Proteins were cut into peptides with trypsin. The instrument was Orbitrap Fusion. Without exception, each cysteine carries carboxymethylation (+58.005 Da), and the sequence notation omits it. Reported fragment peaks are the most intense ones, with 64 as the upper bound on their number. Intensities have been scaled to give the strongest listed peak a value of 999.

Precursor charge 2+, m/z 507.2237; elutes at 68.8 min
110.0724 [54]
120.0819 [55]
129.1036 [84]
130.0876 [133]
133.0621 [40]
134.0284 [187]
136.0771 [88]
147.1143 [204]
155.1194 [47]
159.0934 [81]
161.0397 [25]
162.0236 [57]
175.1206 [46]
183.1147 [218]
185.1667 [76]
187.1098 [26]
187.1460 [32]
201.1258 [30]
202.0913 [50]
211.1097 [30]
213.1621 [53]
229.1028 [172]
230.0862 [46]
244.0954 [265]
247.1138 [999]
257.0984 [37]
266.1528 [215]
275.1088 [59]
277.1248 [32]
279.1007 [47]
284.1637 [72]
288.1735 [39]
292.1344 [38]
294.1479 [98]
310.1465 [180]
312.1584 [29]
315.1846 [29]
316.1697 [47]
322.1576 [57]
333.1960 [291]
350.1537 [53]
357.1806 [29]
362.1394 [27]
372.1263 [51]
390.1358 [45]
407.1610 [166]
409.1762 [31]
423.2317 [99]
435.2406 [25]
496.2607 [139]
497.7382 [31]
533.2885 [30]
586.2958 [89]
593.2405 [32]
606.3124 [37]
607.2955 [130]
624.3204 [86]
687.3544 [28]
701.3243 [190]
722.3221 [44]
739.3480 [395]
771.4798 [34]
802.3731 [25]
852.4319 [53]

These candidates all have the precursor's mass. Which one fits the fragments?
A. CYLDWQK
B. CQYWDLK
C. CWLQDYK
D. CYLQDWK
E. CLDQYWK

Final answer: E, CLDQYWK.

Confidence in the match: 99%
Ions assigned: 147.1143 -> y1; 333.1960 -> y2; 496.2607 -> y3; 624.3204 -> y4; 739.3480 -> y5; 852.4319 -> y6; 275.1088 -> b2; 390.1358 -> b3; 129.1036 -> y1-H2O; 130.0876 -> y1-NH3; 315.1846 -> y2-H2O; 316.1697 -> y2-NH3; 606.3124 -> y4-H2O; 607.2955 -> y4-NH3; 722.3221 -> y5-NH3; 257.0984 -> b2-H2O; 372.1263 -> b3-H2O; 134.0284 -> a1; 247.1138 -> a2; 362.1394 -> a3; 244.0954 -> internal DQ; 292.1344 -> internal QY; 322.1576 -> internal YW-CO; 350.1537 -> internal YW; 357.1806 -> internal LDQ; 407.1610 -> internal DQY; 593.2405 -> internal DQYW; 136.0771 -> imm(Y); 159.0934 -> imm(W)